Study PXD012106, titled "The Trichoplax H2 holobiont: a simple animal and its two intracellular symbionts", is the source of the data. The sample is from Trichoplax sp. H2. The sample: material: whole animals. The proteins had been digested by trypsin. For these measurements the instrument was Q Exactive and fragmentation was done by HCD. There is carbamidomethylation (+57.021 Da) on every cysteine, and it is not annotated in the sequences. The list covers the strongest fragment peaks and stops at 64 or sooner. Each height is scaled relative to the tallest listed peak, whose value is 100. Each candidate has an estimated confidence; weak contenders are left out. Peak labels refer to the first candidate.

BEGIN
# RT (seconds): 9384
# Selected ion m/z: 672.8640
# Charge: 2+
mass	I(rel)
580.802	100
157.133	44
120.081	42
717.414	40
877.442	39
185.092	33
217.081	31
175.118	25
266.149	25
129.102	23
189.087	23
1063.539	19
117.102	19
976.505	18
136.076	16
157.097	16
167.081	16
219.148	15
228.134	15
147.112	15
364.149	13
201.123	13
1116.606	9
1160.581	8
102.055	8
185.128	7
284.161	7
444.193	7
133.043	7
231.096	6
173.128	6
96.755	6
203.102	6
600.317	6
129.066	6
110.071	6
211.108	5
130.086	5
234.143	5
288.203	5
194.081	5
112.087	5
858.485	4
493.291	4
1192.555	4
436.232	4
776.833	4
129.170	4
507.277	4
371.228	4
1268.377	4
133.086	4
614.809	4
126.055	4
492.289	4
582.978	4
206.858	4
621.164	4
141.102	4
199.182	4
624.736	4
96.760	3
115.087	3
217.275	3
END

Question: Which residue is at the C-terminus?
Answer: Lysine, written K.

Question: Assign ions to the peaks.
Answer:
ion	m/z
y1 +K	147.112
y2 +S	234.143
y4 +TT	436.232
y5 +A	507.277
y7 +PL	717.414
y8 +C	877.442
y9 +V	976.505
y10 +S	1063.539
y11 +P	1160.581
y11++	580.802
b2 +AI	185.128
y1-H2O	129.102
y1-NH3	130.086
a2	157.133
internal PSV-H2O	266.149
internal PSV	284.161
imm. C(cam)	133.043

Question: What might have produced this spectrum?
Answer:
  AIPSVCPLATTSK [99%]

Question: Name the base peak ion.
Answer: m/z 580.802 represents y11++, namely the last 11 residues (PSVCPLATTSK), charge 2+.

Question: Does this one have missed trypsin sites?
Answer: No missed cleavages.

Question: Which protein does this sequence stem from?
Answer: GPI transamidase component PIG-T (TRIADDRAFT_23458, B3RVN0, Trichoplax adhaerens), residues 251 to 263.